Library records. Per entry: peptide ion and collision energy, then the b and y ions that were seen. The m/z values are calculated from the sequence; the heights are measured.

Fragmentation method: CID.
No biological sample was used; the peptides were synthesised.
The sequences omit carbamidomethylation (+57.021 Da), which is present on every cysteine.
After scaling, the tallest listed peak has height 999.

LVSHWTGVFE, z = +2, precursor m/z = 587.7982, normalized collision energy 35
213.160	19	b2
295.129	546	y2
300.192	2	b3
391.203	2	b7 2+
394.197	9	y3
437.251	11	b4
438.206	2	y7 2+
440.737	22	b8 2+
451.219	35	y4
481.722	1	y8 2+
514.272	193	b9 2+
531.256	6	y9 2+
552.266	21	y5
623.330	25	b5
724.378	69	b6
738.346	12	y6
781.399	31	b7
875.405	6	y7
880.468	999	b8
962.437	100	y8
1027.536	284	b9
1061.505	3	y9

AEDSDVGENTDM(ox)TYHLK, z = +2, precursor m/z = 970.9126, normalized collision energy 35
316.114	19	b3
397.256	76	y3
403.146	12	b4
518.173	114	b5
560.319	82	y4
569.763	11	y9 2+
617.241	163	b6
634.285	2	y10 2+
661.367	95	y5
662.796	36	y11 2+
674.263	38	b7
712.330	164	y12 2+
769.843	48	y13 2+
803.305	109	b8
808.402	228	y6
813.359	288	y14 2+
841.318	21	b15 2+
870.873	262	y15 2+
897.860	31	b16 2+
917.348	56	b9
923.429	132	y7
935.394	30	y16 2+
1018.396	30	b10
1024.477	160	y8
1133.423	118	b11
1138.520	401	y9
1267.562	135	y10
1280.458	20	b12
1324.584	999	y11
1381.506	18	b13
1423.652	297	y12
1538.679	32	y13
1544.569	39	b14
1625.711	10	y14
1681.628	85	b15
1740.738	6	y15
1794.712	45	b16

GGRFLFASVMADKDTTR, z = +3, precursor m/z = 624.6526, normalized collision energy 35
175.119	7	y1
246.624	5	y4 2+
266.156	3	b5 2+
271.151	35	b3
276.167	39	y2
310.672	225	y5 2+
339.690	25	b6 2+
368.185	93	y6 2+
375.208	44	b7 2+
377.214	572	y3
403.704	196	y7 2+
418.724	66	b8 2+
468.259	94	b9 2+
469.224	364	y8 2+
492.241	527	y4
518.758	157	y9 2+
531.304	105	b5
533.779	40	b10 2+
562.274	159	y10 2+
569.297	17	b11 2+
597.793	128	y11 2+
620.336	12	y5
671.327	140	y12 2+
678.372	144	b6
690.858	46	b13 2+
727.869	80	y13 2+
735.363	763	y6
748.372	911	b14 2+
749.409	409	b7
798.896	16	b15 2+
801.403	206	y14 2+
806.400	999	y7
836.441	467	b8
849.419	95	b16 2+
879.454	11	y15 2+
935.510	644	b9
937.441	865	y8
1036.509	57	y9
1066.550	171	b10
1123.541	40	y10
1137.587	101	b11
1194.578	13	y11
1252.614	200	b12